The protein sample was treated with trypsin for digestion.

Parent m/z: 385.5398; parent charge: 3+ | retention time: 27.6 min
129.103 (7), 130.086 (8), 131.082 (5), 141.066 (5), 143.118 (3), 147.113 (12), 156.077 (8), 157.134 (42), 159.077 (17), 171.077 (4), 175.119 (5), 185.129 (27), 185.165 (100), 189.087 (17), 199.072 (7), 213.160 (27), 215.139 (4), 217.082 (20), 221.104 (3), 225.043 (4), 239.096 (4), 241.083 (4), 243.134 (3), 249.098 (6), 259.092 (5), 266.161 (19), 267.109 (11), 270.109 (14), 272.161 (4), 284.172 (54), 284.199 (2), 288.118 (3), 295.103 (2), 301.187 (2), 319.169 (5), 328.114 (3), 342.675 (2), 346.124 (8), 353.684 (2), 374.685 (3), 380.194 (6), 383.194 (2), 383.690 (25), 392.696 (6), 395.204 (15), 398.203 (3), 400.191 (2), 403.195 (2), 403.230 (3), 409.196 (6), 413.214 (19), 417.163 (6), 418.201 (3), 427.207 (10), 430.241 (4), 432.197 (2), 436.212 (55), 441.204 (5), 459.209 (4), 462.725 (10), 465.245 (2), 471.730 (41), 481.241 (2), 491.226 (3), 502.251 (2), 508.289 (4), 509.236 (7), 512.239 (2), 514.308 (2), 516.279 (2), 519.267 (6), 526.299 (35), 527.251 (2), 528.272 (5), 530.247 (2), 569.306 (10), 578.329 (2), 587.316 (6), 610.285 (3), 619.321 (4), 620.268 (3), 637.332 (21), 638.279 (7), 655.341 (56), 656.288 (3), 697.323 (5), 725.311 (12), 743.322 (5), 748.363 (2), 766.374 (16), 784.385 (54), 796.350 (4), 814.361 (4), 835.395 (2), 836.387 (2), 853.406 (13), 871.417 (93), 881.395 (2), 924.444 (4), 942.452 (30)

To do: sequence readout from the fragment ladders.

The precursor at m/z 385.5398, charge 3+, has a neutral mass of 1153.598 Da.

y fragments, read from the C-terminus, starting with one water and one proton (19.018):
y1 147.113: +128.095 = K
y2 284.172: +137.059 = H
y3 413.214: +129.042 = E
y4 526.299: +113.085 = L/I
y5 655.341: +129.042 = E
y6 784.385: +129.044 = E
y7 871.417: +87.032 = S
y8 942.452: +71.035 = A
Interval from the last y ion to the full peptide (MH+): 212.15 = a gap (could be L/I + V, in either order)

Start at 1.007 (a proton) and follow the b series from the N-terminus:
b2 213.160: +212.153 = a gap (could be L/I + V, in either order)
b3 284.199: +71.039 = A

That gives [212.153]ASEELEHK; these steps do not settle the rest. Mass does not tell L from I, so L stands for either.

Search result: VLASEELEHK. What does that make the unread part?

212.153 = VL (calculated 212.152)
Peptide mass: 1153.598 Da (calculated).

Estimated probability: 99%
Peak identities:
ion	m/z
y1-H2O	129.103
y1-NH3	130.086
internal AS-CO	131.082
internal AS-H2O	141.066
y1	147.113
internal LA-CO	157.134
internal AS	159.077
internal LA	185.129
a2	185.165
internal SE-CO	189.087
internal SE-H2O	199.072
b2	213.160
internal EL-CO	215.139
internal SE	217.082
internal EE-H2O	241.083
internal EL	243.134
internal EH-H2O	249.098
internal EE	259.092
y2-H2O	266.161
internal EH	267.109
internal ASE-H2O	270.109
internal LAS	272.161
y2	284.172
b3	284.199
internal ASE	288.118
y5-H2O++	319.169
internal SEE-H2O	328.114
internal SEE	346.124
internal LEH	380.194
y6-H2O++	383.690
y6++	392.696
y3-H2O	395.204
y3	413.214
internal ASEE	417.163
y7-H2O++	427.207
y7++	436.212
internal SEEL	459.209
y8-H2O++	462.725
y8++	471.730
y4-H2O	508.289
internal ELEH	509.236
y9-H2O++	519.267
y4	526.299
y9++	528.272
y5-H2O	637.332
y5	655.341
y6-H2O	766.374
y6	784.385
y7-H2O	853.406
y7	871.417
y8-H2O	924.444
y8	942.452